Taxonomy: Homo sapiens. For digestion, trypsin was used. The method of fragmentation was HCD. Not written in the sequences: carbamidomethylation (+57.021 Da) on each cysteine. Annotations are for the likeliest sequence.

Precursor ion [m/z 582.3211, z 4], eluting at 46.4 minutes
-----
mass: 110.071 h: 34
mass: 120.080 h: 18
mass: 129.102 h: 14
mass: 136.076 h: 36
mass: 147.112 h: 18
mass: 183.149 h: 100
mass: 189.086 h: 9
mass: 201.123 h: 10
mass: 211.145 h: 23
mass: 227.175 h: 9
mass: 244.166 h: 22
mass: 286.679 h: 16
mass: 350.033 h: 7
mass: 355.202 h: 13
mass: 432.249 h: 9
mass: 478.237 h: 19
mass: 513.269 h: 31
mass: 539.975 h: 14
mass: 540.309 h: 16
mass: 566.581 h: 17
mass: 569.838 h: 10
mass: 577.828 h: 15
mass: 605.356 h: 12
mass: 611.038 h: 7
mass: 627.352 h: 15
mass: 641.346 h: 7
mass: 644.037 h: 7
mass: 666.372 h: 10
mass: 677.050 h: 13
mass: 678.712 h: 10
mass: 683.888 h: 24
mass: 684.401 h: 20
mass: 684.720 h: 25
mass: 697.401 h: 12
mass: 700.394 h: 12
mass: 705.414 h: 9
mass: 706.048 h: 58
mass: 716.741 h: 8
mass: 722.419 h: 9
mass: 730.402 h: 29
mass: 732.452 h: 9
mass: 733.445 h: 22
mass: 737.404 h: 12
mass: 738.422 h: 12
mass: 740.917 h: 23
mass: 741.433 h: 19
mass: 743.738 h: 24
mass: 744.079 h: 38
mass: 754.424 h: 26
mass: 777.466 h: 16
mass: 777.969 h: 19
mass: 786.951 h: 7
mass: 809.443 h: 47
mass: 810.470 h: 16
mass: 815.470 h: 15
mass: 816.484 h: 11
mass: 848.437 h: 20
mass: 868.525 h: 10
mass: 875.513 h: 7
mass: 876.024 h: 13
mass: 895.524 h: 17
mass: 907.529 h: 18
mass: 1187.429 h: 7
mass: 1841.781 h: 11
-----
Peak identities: 110.071 H immonium | 129.102 y1-H2O | 147.112 y1 | 183.149 a2 | 211.145 b2 | 478.237 y4 | 513.269 b5 | 539.975 y14+++ | 540.309 y9-NH3++ | 577.828 prec-H2O++++ | 677.050 y18+++ | 705.414 y12++ | 706.048 y19+++ | 740.917 y13++ | 743.738 y20+++ | 744.079 y20+++ isotope | 809.443 y14++
Candidate sequences:
* PISTNPVHAVDVVLRHLPSM(+15.99)K, 90%
Mods: oxidation on M20
Elemental formula: C103H172N30O29S
Calculated monoisotopic mass: 2325.2627 Da